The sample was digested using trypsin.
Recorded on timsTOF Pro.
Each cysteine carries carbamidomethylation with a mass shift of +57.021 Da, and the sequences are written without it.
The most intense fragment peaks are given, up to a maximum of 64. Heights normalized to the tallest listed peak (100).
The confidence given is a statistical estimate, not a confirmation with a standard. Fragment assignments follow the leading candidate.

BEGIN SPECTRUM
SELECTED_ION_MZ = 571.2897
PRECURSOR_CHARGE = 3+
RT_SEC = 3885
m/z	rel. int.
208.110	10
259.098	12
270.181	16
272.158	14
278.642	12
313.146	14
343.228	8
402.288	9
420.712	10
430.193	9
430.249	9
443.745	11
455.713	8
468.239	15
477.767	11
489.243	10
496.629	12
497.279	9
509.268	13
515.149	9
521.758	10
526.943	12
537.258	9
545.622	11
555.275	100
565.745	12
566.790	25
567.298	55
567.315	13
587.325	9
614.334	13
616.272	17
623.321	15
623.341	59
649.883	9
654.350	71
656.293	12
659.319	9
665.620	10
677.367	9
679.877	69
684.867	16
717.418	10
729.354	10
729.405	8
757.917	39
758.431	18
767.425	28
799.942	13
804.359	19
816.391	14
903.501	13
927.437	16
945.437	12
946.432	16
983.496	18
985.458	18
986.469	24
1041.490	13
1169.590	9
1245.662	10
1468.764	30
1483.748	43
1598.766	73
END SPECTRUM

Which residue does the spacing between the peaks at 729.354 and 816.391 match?
Spacing 87.037 -> serine (S), residue mass 87.032.

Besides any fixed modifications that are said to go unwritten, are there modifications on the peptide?
No modifications to list.

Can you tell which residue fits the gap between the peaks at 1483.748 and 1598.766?
The match is aspartate (D): gap 115.018, residue mass 115.027.

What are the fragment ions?
m/z 430.193: internal DDAK
m/z 468.239: y4
m/z 537.258: y5-H2O
m/z 555.275: y5
m/z 654.350: y6
m/z 684.867: y12++
m/z 729.354: b6
m/z 767.425: y7
m/z 816.391: b7
m/z 927.437: b8-H2O
m/z 945.437: b8
m/z 983.496: y9
m/z 1041.490: b9-NH3
m/z 1169.590: y10
m/z 1483.748: y13
m/z 1598.766: y14

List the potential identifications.
IDDAKWSEIVSAYSK
Posterior probability: 99%

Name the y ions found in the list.
y4, y5, y6, y7, y9, y10, y12, y13 and y14.

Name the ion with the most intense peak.
The peak at m/z 555.275 belongs to y5, i.e. the last 5 residues (SAYSK), charge 1+.

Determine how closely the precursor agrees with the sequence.
The expected m/z is 571.2894, making the error +0.5 ppm.